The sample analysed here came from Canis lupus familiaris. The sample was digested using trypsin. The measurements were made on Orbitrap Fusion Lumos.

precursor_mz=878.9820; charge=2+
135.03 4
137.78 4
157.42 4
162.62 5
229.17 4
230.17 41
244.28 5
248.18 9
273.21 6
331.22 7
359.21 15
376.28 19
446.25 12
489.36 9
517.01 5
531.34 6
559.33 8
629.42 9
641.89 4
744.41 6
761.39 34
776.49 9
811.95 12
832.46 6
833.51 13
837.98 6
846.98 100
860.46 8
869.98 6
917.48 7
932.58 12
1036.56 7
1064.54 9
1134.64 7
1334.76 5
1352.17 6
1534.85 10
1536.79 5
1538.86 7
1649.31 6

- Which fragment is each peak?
  376.28 is y1 +K(tmt), 489.36 is y2 +L, 359.21 is b1 +(tmt)-E, 446.25 is b2 +S, 559.33 is b3 +I, 761.39 is b5 +SD, 860.46 is b6 +V, 917.48 is b7 +G, 1064.54 is b8 +F, 629.42 is y4-CH4SO, 776.49 is y5-CH4SO, 833.51 is y6-CH4SO, 932.58 is y7-CH4SO, 1134.64 is y9-CH4SO, 1334.76 is y11-CH4SO, 331.22 is a1, 531.34 is a3, 832.46 is a6, 846.98 is precursor-CH4SO++, 869.98 is precursor-H2O++, 230.17 is intact tag

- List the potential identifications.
  1. (tmt)-ESISDVGFGM(ox)LK(tmt), probability 99%

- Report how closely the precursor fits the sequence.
  m/z (calc) = 878.9814; error = +0.7 ppm.

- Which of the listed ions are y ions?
  y1 and y2.

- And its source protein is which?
  Alkylglycerone-phosphate synthase (AGPS, A0A8C0SXK7), residues 661 to 672.